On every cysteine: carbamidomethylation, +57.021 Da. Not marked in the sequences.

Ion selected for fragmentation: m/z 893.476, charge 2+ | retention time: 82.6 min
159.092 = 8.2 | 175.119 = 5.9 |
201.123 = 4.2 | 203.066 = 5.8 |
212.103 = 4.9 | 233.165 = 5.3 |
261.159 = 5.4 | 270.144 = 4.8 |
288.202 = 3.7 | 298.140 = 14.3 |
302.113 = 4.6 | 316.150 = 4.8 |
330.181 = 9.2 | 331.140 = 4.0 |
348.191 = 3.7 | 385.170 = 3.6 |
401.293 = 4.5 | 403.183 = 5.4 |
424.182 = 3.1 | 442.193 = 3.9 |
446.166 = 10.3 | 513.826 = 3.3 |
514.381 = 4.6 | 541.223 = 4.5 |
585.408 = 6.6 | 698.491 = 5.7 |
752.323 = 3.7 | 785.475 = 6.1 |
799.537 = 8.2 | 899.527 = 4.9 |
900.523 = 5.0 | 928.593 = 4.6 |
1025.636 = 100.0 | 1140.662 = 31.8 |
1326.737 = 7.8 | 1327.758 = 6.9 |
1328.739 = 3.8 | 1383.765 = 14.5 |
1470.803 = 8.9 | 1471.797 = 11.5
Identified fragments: y1 +R at 175.119; y2 +L at 288.202; y5 +ALL at 585.408; y6 +L at 698.491; y7 +T at 799.537; y8 +E at 928.593; y9 +P at 1025.636; y10 +D at 1140.662; y11 +W at 1326.737; y12 +G at 1383.765; y13 +S at 1470.803; b2 +DS at 203.066; b3 +L at 316.150; b4 +S at 403.183; b3-H2O at 298.140; b4-H2O at 385.170; b5-H2O at 442.193; int SL at 201.123; int WD at 302.113; int SGW at 331.140; int SGWD at 446.166; W immonium at 159.092; y13 13C at 1471.797
Candidates:
#1 DSLSGWDPETLALLLR (0.99)
Modifications: none
Backbone bonds with an ion: 12 of 15
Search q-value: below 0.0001
Protein: Separin (ESPL1, Q14674)
Position in protein: 571-586
Observed mass: 1784.937 Da

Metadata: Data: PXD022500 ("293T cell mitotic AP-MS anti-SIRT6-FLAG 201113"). The sample was prepared from Homo sapiens. Sample details: strain: HEK293T; material: cells; treatment: paclitaxel (mitotic arrest); time: mitosis; medium: DMEM with 10% fetal bovine serum; extract: anti-FLAG immunoprecipitation, in-gel digest. Protein cleavage by trypsin. Spectra were recorded on Q Exactive HF using HCD fragmentation.